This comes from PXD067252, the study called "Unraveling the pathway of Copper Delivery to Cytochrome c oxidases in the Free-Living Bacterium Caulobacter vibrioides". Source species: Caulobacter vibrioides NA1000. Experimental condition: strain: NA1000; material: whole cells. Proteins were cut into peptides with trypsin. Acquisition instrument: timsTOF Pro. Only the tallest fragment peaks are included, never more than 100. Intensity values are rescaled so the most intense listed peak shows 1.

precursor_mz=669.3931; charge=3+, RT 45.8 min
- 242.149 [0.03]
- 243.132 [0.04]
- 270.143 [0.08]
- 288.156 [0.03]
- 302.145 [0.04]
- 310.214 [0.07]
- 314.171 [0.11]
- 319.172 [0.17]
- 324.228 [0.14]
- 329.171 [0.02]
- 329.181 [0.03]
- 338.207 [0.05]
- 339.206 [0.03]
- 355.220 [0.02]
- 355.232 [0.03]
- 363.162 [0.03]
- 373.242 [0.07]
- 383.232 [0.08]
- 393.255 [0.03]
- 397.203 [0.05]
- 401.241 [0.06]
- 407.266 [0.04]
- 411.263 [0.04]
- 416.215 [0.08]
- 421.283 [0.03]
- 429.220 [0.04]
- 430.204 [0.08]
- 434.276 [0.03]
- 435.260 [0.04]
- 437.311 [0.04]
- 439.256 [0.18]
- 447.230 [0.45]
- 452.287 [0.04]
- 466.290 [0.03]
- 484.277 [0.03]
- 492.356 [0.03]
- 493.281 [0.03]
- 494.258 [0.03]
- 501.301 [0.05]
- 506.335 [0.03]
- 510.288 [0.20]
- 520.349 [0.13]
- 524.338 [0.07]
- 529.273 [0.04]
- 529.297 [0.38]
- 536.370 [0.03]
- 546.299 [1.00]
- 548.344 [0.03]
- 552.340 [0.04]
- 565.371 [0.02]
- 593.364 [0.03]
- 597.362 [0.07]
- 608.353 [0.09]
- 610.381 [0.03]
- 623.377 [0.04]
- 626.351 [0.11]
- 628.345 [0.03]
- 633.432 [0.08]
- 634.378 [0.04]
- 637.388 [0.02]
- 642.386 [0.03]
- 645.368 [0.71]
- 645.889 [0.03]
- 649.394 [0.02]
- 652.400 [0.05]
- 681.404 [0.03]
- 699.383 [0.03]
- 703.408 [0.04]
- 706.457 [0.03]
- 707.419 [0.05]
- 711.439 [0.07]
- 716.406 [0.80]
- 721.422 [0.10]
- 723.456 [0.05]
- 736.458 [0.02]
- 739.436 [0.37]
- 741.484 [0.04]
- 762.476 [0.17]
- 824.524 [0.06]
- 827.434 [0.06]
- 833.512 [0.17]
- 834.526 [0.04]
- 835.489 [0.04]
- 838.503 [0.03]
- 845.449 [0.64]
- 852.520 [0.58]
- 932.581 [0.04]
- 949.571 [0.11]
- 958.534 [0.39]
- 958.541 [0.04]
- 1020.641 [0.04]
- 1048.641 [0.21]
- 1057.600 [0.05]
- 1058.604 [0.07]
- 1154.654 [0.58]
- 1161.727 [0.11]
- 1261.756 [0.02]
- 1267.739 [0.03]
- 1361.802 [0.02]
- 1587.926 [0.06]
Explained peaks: {"y5": 546.299, "y7": 716.406, "y6": 645.368, "y8": 845.449, "y11": 1154.654, "b8": 852.520, "y4": 447.230, "y9": 958.534, "b5": 529.297, "b7": 739.436, "b10": 1048.641, "internal PVLE": 439.256, "y3": 319.172, "internal PLL": 324.228, "internal PLLPV": 520.349, "b6": 626.351, "b9": 949.571, "internal LEA": 314.171, "b11": 1161.727, "b7-H2O": 721.422, "b4-H2O": 383.232, "y4-NH3": 430.204, "b3-H2O": 270.143, "internal SSLQ": 416.215, "internal PLLPVL": 633.432, "a7": 711.439, "internal LPV": 310.214, "a4": 373.242, "y15-H2O": 1587.926, "a8": 824.524, "y8-H2O": 827.434, "b4": 401.241, "y10": 1057.600, "a5": 501.301, "internal LQPL": 452.287, "y4-H2O": 429.220, "y12^2": 634.378, "b8-NH3": 835.489, "internal LE": 243.132, "a10": 1020.641, "y5-NH3": 529.273, "y3-NH3": 302.145, "b3": 288.156, "internal PLLP": 421.283, "y6-NH3": 628.345, "internal SLQ": 329.181, "y7-NH3": 699.383, "internal LQ": 242.149, "y12": 1267.739, "internal LQP": 339.206, "b13": 1361.802}
Candidate: LSSLQPLLPVLEAVVQSGR
Match probability: 0.99
Mods: none
Chemical formula: C90H156N24O27
Theoretical neutral mass: 2005.1572 Da
Precursor mass error: +0.1 ppm
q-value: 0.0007
Source protein: Chaperonin GroEL (groEL, B8H163)
Protein's organism: Caulobacter vibrioides
Observed mass: 2005.157 Da
Residues the ladder does not order: L1-S3, S17-R19